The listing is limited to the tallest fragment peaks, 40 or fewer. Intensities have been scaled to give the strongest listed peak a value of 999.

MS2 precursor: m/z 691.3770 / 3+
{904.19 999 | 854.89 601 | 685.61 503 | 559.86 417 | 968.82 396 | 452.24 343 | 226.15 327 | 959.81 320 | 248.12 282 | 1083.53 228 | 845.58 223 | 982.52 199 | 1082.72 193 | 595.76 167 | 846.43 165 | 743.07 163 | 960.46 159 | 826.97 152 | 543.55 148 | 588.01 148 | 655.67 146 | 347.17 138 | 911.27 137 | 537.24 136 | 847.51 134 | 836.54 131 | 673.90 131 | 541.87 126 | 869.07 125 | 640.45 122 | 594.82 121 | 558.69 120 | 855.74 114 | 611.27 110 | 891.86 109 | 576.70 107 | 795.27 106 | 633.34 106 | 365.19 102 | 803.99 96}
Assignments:
226.15	y2
248.12	b2-H2O
347.17	b3-H2O
365.19	b3
452.24	y4
537.24	b9-NH3++ or b9-H2O++
685.61	precursor-H2O+++
743.07	b12++
803.99	y13++
845.58	y14-H2O++
846.43	y7
854.89	y14++
904.19	y15++
959.81	b16++
968.82	y16++
982.52	y8
1083.53	y9
Interpretation: K(+8.01)EVTEEEK(+8.01)TK(+8.01)EEK(+8.01)PEAK(+8.01)
Certainty: 99%
Not ruled out: none close
Matched intensity: 61%
From protein: Histone deacetylase 1 (HDAC1, Q13547)
Organism: Homo sapiens

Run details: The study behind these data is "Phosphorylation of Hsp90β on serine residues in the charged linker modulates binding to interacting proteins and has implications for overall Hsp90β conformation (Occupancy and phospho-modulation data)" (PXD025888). The biological material was derived from Homo sapiens. Instrument of acquisition: Orbitrap Fusion. Fragment masses are of low resolution, good to about 0.5 m/z.